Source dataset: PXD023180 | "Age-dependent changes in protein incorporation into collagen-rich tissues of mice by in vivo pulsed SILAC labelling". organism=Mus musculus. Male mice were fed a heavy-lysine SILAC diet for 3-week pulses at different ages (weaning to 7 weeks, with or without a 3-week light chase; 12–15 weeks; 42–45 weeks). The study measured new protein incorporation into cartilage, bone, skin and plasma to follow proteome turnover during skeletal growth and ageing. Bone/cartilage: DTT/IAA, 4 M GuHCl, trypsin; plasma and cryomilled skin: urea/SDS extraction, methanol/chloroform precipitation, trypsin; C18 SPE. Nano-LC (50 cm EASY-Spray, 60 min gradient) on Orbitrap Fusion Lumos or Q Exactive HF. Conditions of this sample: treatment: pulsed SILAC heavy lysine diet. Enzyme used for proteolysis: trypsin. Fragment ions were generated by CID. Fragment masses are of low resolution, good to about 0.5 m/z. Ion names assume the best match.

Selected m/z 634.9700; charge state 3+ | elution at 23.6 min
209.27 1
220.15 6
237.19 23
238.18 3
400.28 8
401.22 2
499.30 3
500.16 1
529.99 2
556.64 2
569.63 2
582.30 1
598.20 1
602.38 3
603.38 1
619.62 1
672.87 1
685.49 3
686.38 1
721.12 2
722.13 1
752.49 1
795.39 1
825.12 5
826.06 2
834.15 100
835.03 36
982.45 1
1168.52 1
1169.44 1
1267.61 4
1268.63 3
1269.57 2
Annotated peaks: 400.28 y3 +PQR | 499.30 y4 +V | 685.49 y6 +SV | 834.15 y15²⁺ | 602.38 y16³⁺ +H | 237.19 b2 +VH | 825.12 y15-H2O²⁺ | 220.15 b2-NH3 | 401.22 y3+i | 500.16 y4+i | 686.38 y6+i
First choice: VHPESSEGEEHSVVPQR
Reliability: 0.90
Chemical formula: C79H123N25O30 | Calculated mass: 1901.8868 Da | Matched intensity: 69% | Bond coverage: 5 of 16 | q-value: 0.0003 | Precursor neutral mass: 1901.888 Da | Residues the ladder does not order: P3-H11, S12-V13, P15-R17